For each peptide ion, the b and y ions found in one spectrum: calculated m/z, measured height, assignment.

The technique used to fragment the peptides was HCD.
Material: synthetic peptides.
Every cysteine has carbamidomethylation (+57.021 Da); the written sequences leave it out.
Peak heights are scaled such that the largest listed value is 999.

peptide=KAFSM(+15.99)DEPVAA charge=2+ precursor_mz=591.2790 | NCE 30
161.092   999 <y2>
200.139   50 <b2>
260.160   20 <y3>
347.208   110 <b3>
348.655   30 <b6++>
357.213   130 <y4>
413.176   260 <b7++>
434.240   30 <b4>
461.702   639 <b8++>
511.237   40 <b9++>
546.755   20 <b10++>
581.275   70 <b5>
696.302   140 <b6>
825.345   879 <b7>
922.398   40 <b8>
1021.466   500 <b9>
1092.503   20 <b10>

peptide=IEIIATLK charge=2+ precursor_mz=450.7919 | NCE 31
147.113   100 <y1>
243.134   799 <b2>
260.197   140 <y2>
356.218   100 <b3>
361.245   250 <y3>
432.282   370 <y4>
545.366   400 <y5>
658.450   999 <y6>
787.492   589 <y7>

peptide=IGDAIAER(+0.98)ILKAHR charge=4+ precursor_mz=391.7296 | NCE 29
171.113   110 <b2>
175.119   380 <y1>
256.159   130 <y4++>
286.140   769 <b3>
312.178   190 <y2>
312.701   260 <y5++>
357.177   909 <b4>
369.243   420 <y6++>
383.215   719 <y3>
447.785   240 <y7++>
470.261   190 <b5>
511.310   789 <y4>
512.307   470 <y8++>
547.825   999 <y9++>
604.367   120 <y10++>
624.394   939 <y5>
639.886   70 <y11++>
737.478   709 <y6>
894.563   30 <y7>

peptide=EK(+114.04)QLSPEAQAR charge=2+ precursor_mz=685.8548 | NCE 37
175.119   110 <y1>
246.156   50 <y2>
336.177   40 <y6++>
372.188   110 <b2>
374.215   60 <y3>
436.235   10 <y8++>
445.252   240 <y4>
500.246   110 <b3>
574.294   30 <y5>
621.333   10 <y10++>
671.347   989 <y6>
700.362   10 <b5>
758.379   999 <y7>
871.463   659 <y8>
999.522   699 <y9>

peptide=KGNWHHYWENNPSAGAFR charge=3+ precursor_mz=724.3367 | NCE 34
175.119   270 <y1>
186.124   20 <b2>
300.167   30 <b3>
322.187   40 <y2>
353.188   140 <y7++>
380.686   100 <b6++>
393.224   20 <y3>
450.246   150 <y4>
462.217   110 <b7++>
486.246   30 <b4>
521.283   240 <y5>
555.257   70 <b8++>
608.315   340 <y6>
619.778   90 <b9++>
623.305   210 <b5>
676.800   100 <b10++>
705.368   999 <y7>
733.821   70 <b11++>
760.364   180 <b6>
774.853   30 <y13++>
819.411   120 <y8>
923.427   130 <b7>
933.454   140 <y9>
1021.954   30 <y17++>
1062.496   100 <y10>
1109.506   40 <b8>
1238.549   20 <b9>
1248.576   70 <y11>
1411.639   30 <y12>

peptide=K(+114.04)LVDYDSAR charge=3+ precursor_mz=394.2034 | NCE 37
175.119   569 <y1>
246.156   150 <y2>
333.188   999 <y3>
356.229   190 <b2>
448.215   599 <y4>
455.298   120 <b3>
570.325   70 <b4>
611.278   320 <y5>
726.305   360 <y6>
825.374   30 <y7>

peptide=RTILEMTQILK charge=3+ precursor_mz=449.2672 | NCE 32
147.113   210 <y1>
187.144   180 <y3++>
258.156   90 <b2>
260.197   190 <y2>
301.697   10 <y5++>
371.240   999 <b3>
373.281   150 <y3>
484.324   789 <b4>
487.260   10 <b8++>
501.340   110 <y4>
595.347   10 <y10++>
600.344   180 <b10++>
602.387   440 <y5>
613.367   749 <b5>
733.428   320 <y6>
744.407   100 <b6>
845.455   60 <b7>
862.470   160 <y7>
973.514   50 <b8>

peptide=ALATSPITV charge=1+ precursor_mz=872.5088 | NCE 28
185.128   60 <b2>
219.134   150 <y2>
256.166   70 <b3>
332.218   20 <y3>
357.213   50 <b4>
429.271   999 <y4>
444.245   100 <b5>
516.303   160 <y5>
541.298   60 <b6>
617.350   30 <y6>
654.382   50 <b7>
688.388   20 <y7>
755.430   30 <b8>

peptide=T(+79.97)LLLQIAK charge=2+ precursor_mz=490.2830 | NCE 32
147.113   110 <y1>
218.150   110 <y2>
295.105   30 <b2>
331.234   130 <y3>
343.234   30 <y6++>
399.776   50 <y7++>
408.189   20 <b3>
459.293   180 <y4>
572.377   799 <y5>
685.461   999 <y6>
798.545   450 <y7>

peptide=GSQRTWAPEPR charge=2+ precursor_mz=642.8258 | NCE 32
175.119   90 <y1>
272.172   999 <y2>
429.220   40 <b4>
498.267   80 <y4>
530.268   20 <b5>
569.304   60 <y5>
570.799   10 <y9++>
716.347   20 <b6>
755.383   60 <y6>
787.385   100 <b7>
856.431   90 <y7>
884.437   20 <b8>
1013.480   729 <b9>
1110.533   30 <b10>

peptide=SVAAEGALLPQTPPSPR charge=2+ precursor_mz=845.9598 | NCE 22
258.145   30 <b3>
272.172   30 <y2>
329.182   30 <b4>
458.225   40 <b5>
515.246   20 <b6>
553.309   240 <y5>
586.283   70 <b7>
654.357   40 <y6>
681.872   10 <y13++>
699.367   160 <b8>
717.391   20 <y14++>
752.910   20 <y15++>
812.451   240 <b9>
879.468   999 <y8>
992.552   230 <y9>
1105.636   120 <y10>
1138.610   70 <b12>
1176.674   30 <y11>
1233.695   90 <y12>
1362.738   30 <y13>

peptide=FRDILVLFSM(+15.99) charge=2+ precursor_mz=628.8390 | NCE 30
166.053   529 <y1>
253.085   999 <y2>
304.177   20 <b2>
372.724   20 <b6++>
400.154   250 <y3>
419.204   30 <b3>
429.266   10 <b7++>
513.238   120 <y4>
532.288   40 <b4>
546.316   10 <b9++>
612.306   20 <y5>
645.372   150 <b5>
744.440   529 <b6>
857.524   599 <b7>
1004.593   490 <b8>
1091.625   160 <b9>

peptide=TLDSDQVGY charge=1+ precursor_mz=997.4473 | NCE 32
182.081   140 <y1>
215.139   999 <b2>
239.103   340 <y2>
330.166   989 <b3>
338.171   90 <y3>
417.198   380 <b4>
466.230   50 <y4>
532.225   789 <b5>
660.284   519 <b6>
668.289   20 <y6>
759.352   160 <b7>
816.373   20 <b8>